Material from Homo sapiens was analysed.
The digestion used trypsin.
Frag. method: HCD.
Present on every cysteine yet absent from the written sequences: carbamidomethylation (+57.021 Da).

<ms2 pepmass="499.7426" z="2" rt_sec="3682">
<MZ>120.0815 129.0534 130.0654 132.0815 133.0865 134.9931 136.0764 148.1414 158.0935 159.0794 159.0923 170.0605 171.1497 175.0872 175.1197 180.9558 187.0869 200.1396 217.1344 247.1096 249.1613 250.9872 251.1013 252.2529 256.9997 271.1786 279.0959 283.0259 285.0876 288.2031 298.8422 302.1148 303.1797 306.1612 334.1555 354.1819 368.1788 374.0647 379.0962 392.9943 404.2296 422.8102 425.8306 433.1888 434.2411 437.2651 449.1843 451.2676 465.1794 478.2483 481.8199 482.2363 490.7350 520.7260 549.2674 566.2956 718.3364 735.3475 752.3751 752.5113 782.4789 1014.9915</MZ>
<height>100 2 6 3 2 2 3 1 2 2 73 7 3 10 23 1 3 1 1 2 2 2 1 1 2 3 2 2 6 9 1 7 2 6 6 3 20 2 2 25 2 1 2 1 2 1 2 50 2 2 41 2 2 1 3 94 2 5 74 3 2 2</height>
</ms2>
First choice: (+42.01)-GFWDYIR (confidence 99%)
Error: +4.9 ppm | Bond coverage: 5 of 6 | Protein match: RUN domain-containing protein 3A (RUNDC3A, Q59EK9) | Species: Homo sapiens
Peak identities: 120.0815: Imm-F; 136.0764: Imm-Y; 158.0935: y1-17; 159.0923: Imm-W; 175.1197: y1; 247.1096: b2; 271.1786: y2-17; 288.2031: y2; 302.1148: WD internal; 306.1612: FW-28 internal; 334.1555: FW internal; 368.1788: y5-17^2; 433.1888: b3; 434.2411: y3-17; 449.1843: FWD internal; 451.2676: y3; 465.1794: WDY internal; 490.7350: prec-18^2; 549.2674: y4-17; 566.2956: y4; 735.3475: y5-17; 752.3751: y5